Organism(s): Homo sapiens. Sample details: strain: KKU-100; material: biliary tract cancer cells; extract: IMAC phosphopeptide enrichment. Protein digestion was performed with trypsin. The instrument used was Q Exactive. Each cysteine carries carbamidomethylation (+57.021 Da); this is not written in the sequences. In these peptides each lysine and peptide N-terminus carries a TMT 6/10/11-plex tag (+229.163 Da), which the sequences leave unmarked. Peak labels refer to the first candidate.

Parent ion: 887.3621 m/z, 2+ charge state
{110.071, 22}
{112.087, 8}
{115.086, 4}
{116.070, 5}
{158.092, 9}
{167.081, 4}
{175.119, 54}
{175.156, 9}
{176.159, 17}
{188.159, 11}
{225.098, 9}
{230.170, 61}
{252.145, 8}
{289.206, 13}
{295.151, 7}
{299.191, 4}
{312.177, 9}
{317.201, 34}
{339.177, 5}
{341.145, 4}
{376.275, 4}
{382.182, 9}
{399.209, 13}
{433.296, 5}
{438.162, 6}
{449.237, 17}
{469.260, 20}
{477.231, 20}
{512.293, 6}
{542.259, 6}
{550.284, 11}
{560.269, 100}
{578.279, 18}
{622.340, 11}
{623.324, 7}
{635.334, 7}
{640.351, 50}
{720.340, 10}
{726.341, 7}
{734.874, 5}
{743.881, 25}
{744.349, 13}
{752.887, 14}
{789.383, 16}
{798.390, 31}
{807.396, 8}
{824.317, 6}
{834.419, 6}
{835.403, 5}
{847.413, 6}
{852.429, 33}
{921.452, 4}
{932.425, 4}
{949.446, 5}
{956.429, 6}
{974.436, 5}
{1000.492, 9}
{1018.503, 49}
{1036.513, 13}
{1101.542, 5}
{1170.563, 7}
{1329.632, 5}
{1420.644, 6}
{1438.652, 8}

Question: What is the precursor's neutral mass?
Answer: Using (m/z − 1.00728) × 2, the mass is 1772.710 Da.

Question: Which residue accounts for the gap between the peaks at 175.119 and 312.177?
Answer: Delta = 137.058; match: histidine (H) (residue mass 137.059).

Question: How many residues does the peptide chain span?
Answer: The peptide has 12 residues.

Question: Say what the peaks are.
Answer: 110.07 immonium H; 112.09 immonium R-NH3; 158.09 y1-NH3; 175.12 y1; 225.10 int SH; 230.17 whole tag; 289.21 a1; 295.15 y2-NH3; 312.18 y2; 317.20 b1; 341.15 int PDQ; 382.18 y3-NH3; 399.21 y3; 449.24 a2; 477.23 b2; 512.29 y4; 560.27 b3-H3PO4; 622.34 y5-H2O; 623.32 y5-NH3; 640.35 y5; 824.32 b5-H3PO4; 834.42 y7-H2O; 835.40 y7-NH3; 852.43 y7; 921.45 y8-H3PO4; 1018.50 y9-H3PO4

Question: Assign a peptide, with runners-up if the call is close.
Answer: SCT[+79.9663]PS[+79.9663]PDQISHR (99%)